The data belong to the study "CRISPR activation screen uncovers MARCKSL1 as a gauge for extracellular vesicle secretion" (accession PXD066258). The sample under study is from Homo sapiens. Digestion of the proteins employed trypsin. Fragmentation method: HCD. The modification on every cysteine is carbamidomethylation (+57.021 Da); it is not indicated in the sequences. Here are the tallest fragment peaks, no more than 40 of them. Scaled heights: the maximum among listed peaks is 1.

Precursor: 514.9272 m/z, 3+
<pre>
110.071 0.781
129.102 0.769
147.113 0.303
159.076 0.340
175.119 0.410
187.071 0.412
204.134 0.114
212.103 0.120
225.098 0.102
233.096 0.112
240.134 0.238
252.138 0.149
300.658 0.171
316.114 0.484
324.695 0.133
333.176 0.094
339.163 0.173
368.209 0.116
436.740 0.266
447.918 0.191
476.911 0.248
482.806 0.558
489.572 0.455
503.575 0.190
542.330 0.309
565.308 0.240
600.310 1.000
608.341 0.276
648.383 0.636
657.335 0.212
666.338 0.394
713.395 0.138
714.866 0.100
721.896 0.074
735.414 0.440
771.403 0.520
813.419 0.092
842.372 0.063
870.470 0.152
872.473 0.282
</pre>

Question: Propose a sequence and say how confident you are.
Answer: NPSDSAVHSPFTKR (confidence 0.99)

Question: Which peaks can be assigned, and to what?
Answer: y1 175.119 | y5 648.383 | y5 2+ 324.695 | y6 735.414 | y6 2+ 368.209 | y7 872.473 | y7 2+ 436.740 | y10 2+ 565.308 | y12 2+ 666.338 | y13 2+ 714.866 | y13 3+ 476.911 | b2 212.103 | y12-H2O 2+ 657.335 | immonium H 110.071